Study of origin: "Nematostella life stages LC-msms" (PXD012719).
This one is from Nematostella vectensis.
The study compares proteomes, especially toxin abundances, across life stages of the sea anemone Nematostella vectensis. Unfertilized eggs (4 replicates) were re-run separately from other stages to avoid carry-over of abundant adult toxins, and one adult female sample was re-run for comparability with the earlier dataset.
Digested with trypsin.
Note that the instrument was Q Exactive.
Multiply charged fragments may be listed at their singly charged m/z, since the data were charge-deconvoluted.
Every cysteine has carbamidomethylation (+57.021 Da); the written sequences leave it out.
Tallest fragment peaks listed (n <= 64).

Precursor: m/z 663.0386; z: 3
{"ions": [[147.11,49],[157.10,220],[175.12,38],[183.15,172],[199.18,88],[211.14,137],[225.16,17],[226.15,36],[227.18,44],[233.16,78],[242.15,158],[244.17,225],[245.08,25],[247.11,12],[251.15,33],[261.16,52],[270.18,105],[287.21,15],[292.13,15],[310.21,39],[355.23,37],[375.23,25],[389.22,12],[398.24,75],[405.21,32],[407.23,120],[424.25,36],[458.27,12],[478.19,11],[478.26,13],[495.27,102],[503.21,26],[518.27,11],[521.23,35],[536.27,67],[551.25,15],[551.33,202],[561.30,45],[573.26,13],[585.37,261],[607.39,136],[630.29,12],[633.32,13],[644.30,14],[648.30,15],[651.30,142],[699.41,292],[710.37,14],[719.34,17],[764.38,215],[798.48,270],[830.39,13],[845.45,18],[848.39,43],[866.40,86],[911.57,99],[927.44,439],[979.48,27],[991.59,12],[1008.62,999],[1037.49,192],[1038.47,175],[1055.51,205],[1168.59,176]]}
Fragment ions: y9 at 1008.62, y6 at 699.41, y7 at 798.48, y5 at 585.37, y8 at 911.57, b9 at 866.40, a2 at 233.16, b2 at 261.16, b9-H2O at 848.39, int(PLV) at 310.21, y1 at 175.12, int(PLVN) at 424.25, b10 at 979.48, y3 at 375.23, b7-H2O at 644.30, b6-H2O at 573.26, int(AFGI) at 389.22, y9-NH3 at 991.59
Best match: LFASGDAFGIPLVNPLTVR
P(correct): 0.98
Calculated mass: 1986.0938 Da; Protein: Group XV phospholipase A2 (NEMVEDRAFT_v1g192479, A7SQQ2); Residues: 234-252; Species: Nematostella vectensis